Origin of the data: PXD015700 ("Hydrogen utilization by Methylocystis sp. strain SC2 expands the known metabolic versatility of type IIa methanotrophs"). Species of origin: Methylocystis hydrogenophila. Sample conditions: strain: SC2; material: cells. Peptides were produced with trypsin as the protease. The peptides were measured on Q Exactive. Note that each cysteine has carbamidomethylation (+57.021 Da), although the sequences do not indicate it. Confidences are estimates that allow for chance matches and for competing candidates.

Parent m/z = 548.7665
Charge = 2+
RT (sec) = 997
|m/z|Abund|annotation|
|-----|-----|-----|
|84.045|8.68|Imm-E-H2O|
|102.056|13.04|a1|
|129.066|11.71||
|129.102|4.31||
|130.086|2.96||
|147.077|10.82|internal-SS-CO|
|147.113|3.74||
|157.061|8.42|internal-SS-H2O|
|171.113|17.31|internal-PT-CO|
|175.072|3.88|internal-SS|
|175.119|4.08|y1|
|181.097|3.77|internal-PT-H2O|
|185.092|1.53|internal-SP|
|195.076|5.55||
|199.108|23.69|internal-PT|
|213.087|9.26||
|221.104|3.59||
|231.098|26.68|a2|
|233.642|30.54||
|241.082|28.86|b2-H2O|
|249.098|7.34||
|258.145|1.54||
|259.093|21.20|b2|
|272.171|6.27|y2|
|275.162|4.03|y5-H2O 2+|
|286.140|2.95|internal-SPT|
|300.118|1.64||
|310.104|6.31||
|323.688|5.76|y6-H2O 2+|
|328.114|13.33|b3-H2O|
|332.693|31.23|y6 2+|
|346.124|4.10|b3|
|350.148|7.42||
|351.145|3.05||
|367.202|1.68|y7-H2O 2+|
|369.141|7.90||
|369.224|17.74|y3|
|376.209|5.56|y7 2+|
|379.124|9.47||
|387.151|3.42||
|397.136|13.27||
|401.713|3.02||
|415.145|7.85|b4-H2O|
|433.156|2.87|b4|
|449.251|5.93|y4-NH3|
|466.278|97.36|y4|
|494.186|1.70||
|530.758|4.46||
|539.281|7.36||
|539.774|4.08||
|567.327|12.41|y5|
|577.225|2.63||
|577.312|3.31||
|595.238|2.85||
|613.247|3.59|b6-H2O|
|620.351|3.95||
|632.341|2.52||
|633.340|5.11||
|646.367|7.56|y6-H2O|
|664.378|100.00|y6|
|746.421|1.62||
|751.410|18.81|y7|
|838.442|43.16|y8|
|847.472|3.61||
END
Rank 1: EESSPTPPPR
ID confidence: firm
Modifications: none; Calculated mass: 1095.5197 Da; Mass error: -1.1 ppm; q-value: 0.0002; Residues the ladder does not order: none